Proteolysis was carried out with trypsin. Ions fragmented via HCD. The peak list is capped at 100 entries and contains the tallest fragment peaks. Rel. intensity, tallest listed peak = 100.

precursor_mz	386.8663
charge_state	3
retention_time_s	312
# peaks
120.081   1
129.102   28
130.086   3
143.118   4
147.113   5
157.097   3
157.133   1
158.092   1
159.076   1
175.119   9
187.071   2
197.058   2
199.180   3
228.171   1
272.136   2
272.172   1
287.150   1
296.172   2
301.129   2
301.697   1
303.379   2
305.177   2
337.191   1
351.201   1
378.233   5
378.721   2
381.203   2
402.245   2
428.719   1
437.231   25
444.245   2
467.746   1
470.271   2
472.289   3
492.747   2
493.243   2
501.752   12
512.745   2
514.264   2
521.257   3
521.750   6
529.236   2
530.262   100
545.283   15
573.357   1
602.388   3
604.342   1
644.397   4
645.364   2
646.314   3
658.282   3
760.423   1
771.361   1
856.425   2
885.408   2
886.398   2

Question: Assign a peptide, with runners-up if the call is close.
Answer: VGEARDELNR
Assignment confidence: 99%

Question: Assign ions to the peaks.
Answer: a2 129.102; b2 157.097; y1-NH3 158.092; int. GE-CO 159.076; y1 175.119; int. GE 187.071; y2-NH3 272.136; y3 402.245; y7-NH3(2+) 428.719; y7(2+) 437.231; y8-NH3(2+) 493.243; y8(2+) 501.752; y4-NH3 514.264; y9-H2O(2+) 521.257; y9-NH3(2+) 521.750; y9(2+) 530.262; y5 646.314; y7-NH3 856.425

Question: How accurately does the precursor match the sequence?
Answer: Calculated m/z 386.8669 implies an error of -1.6 ppm.

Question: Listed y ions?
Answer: y1, y3, y5, y7, y8 and y9.

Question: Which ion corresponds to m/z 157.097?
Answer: m/z 157.097 is assigned as b2, that is, the first 2 residues (VG), charge 1+.

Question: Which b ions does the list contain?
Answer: b2.